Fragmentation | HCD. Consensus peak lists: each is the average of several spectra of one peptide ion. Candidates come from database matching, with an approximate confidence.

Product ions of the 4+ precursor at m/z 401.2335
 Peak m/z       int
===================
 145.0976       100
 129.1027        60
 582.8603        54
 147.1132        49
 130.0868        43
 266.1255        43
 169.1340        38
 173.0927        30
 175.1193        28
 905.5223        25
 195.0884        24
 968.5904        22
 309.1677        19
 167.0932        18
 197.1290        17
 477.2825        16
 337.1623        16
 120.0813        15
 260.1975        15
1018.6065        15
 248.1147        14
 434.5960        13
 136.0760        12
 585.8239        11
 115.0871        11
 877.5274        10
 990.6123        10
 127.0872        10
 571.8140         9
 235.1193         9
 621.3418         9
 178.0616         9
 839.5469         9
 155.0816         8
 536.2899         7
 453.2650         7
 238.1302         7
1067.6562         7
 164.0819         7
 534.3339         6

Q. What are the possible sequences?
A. TAAGHPVEGGRPLVIK
P(correct): 99%
Not ruled out: nothing close

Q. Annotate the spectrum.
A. 147.1132 = y1 | 260.1975 = y2 | 839.5469 = y8 | 968.5904 = y9 | 1067.6562 = y10 | 534.3339 = y10++ | 582.8603 = y11++ | 434.5960 = y12+++ | 477.2825 = y14+++ | 173.0927 = b2 | 129.1027 = y1-H2O | 130.0868 = y1-NH3 | 155.0816 = b2-H2O | 145.0976 = a2 | 167.0932 = internal-GH-CO | 169.1340 = internal-PV-CO | 195.0884 = internal-GH | 197.1290 = internal-PV | 235.1193 = internal-HP | 266.1255 = internal-AGH | 337.1623 = internal-AAGH

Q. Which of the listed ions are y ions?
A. y1, y2, y8, y9, y10, y11, y12 and y14.

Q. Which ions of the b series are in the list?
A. b2.